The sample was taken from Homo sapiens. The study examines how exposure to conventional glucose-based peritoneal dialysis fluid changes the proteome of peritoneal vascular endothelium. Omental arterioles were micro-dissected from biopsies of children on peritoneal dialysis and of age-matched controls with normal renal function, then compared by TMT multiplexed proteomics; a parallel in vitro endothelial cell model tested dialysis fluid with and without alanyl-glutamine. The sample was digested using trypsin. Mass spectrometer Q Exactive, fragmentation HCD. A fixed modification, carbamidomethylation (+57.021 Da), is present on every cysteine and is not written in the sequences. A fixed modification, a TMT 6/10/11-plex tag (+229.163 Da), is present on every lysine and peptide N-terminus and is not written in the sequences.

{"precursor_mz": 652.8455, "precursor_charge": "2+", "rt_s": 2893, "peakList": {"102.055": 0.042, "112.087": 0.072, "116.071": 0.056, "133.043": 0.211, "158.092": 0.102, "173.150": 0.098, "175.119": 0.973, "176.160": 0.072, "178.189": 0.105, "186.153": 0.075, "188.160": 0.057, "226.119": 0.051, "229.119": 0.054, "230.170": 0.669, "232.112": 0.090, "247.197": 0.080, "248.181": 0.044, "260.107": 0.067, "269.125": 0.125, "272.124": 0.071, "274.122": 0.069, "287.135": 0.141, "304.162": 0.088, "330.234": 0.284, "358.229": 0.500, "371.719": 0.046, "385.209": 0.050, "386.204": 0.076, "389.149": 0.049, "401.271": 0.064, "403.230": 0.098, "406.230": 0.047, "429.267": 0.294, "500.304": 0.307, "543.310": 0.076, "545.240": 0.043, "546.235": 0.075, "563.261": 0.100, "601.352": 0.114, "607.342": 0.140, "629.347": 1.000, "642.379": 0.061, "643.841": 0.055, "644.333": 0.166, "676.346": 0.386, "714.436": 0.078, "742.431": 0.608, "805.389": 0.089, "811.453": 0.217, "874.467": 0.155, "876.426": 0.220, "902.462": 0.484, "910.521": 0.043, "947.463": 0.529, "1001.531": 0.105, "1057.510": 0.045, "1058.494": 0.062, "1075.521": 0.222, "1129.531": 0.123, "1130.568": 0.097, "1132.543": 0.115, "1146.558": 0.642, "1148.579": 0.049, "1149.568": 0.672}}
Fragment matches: y1 +R at 175.119 | y2 +E at 304.162 | y3 +V at 403.230 | y4 +C at 563.261 | y5 +L at 676.346 | y6 +E at 805.389 | y7 +A at 876.426 | y8 +A at 947.463 | b1 +Q at 358.229 | b2 +A at 429.267 | b3 +A at 500.304 | b4 +E at 629.347 | b5 +L at 742.431 | b6 +C at 902.462 | b7 +V at 1001.531 | b8 +E at 1130.568 | y1-NH3 at 158.092 | y2-NH3 at 287.135 | y3-NH3 at 386.204 | y4-NH3 at 546.235 | a1 at 330.234 | a2 at 401.271 | a4 at 601.352 | a5 at 714.436 | a6 at 874.467 | precursor-H2O 2+ at 643.841 | precursor-NH3 2+ at 644.333 | int. VE at 229.119 | int. CV-CO at 232.112 | int. CV at 260.107 | int. AAE at 272.124 | int. LC at 274.122 | int. AAEL at 385.209 | int. CVE at 389.149 | imm. E at 102.055 | imm. R-NH3 at 112.087 | imm. C(cam) at 133.043 | tag ion at 230.170
What it could be:
#1 QAAELCVER - secure
Formula: C51[13C]4H94N15[15N]O18S; Calculated mass: 1303.6757 Da; Mass error: +0.6 ppm; Observed mass: 1303.676 Da; Order not shown by the fragments: none